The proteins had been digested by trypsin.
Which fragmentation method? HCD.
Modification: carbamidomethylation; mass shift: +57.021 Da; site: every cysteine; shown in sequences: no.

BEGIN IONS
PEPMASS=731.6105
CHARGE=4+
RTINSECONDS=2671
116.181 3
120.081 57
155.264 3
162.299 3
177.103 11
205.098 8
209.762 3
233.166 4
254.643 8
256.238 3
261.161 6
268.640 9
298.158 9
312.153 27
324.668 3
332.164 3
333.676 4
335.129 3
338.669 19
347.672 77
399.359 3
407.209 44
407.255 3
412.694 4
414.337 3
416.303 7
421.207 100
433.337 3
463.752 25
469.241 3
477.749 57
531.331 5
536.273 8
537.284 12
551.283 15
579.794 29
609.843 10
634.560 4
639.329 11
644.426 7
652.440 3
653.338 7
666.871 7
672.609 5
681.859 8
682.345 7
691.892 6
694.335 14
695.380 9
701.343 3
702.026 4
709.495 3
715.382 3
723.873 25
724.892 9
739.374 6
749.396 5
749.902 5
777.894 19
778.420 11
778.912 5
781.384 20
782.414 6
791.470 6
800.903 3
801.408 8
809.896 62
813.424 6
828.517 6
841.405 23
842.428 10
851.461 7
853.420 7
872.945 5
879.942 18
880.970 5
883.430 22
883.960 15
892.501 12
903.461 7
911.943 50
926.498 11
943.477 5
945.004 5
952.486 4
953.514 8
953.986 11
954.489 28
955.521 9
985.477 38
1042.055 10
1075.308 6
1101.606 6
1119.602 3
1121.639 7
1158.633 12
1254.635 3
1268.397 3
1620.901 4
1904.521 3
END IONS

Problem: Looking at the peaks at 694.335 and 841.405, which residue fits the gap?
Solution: The separation is 147.070, consistent with phenylalanine (F) at residue mass 147.068.

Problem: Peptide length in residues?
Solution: 28 residues.

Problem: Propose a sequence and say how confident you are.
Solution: GRANHSAFLFGFGDGGGGPTQTM(ox)LDRLK - 99%

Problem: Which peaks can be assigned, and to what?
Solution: 416.303: y3, 531.331: y4, 892.501: y7, 723.873: y14 2+, 781.384: y15 2+, 809.896: y16 2+, 883.430: y17 2+, 911.943: y18 2+, 985.477: y19 2+, 536.273: b5, 268.640: b5 2+, 312.153: b6 2+, 694.335: b7, 347.672: b7 2+, 841.405: b8, 421.207: b8 2+, 954.489: b9, 477.749: b9 2+, 551.283: b10 2+, 579.794: b11 2+, 653.338: b12 2+, 777.894: y16-CH4SO 2+, 800.903: y16-H2O 2+, 879.942: y18-CH4SO 2+, 338.669: b7-H2O 2+, 412.694: b8-NH3 2+, 469.241: b9-NH3 2+, 926.498: a9, 177.103: FG-CO internal, 205.098: FG internal, 233.166: FL-CO internal, 261.161: FL internal, 120.081: imm. F

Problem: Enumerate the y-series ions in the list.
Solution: y3, y4, y7, y14, y15, y16, y17, y18 and y19.

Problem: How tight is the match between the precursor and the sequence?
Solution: The deviation from the calculated m/z of 731.6122 is -2.3 ppm.